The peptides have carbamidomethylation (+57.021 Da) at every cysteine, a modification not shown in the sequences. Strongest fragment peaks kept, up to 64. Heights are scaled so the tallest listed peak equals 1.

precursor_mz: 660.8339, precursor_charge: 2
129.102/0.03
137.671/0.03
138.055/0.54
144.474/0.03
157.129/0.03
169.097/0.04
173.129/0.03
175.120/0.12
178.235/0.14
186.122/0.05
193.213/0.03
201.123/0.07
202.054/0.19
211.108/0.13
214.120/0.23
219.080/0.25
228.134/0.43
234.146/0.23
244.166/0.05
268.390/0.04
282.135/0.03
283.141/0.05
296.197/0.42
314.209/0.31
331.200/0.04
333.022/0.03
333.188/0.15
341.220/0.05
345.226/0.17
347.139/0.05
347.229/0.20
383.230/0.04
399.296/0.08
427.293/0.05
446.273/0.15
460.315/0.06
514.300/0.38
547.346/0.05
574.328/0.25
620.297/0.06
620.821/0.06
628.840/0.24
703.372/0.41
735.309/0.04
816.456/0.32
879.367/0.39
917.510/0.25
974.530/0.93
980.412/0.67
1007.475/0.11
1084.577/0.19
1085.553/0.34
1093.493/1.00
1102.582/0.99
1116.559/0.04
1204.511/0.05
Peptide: AM[+15.9949]QGTIEQLSAR
Posterior probability: 99%
Modified residues: oxidation on M2; Theoretical neutral mass: 1319.6503 Da; Precursor error: +2.2 ppm; Backbone bonds with an ion: 9 of 11; Order not shown by the fragments: A1-M2, S10-A11
Explained peaks: y1 at 175.12, b2 at 219.08, b3-CH4SO at 283.14, y3 at 333.19, b3 at 347.14, y4 at 446.27, y5 at 574.33, y6 at 703.37, y7 at 816.46, y8 at 917.51, y9 at 974.53, y10-H2O at 1084.58, y10-NH3 at 1085.55, y10 at 1102.58

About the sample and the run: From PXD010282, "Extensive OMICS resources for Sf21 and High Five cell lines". Species in the dataset: Spodoptera frugiperda and Trichoplusia ni. Experimental condition: strain: High Five; material: cells; extract: tryptic peptides, high pH reversed-phase prefractionated; method: MaxQuant Andromeda peak list, HCD FTMS. The digest was prepared with trypsin. The peak lists were processed by MaxQuant, which moves fragments of known charge to their 1+ m/z.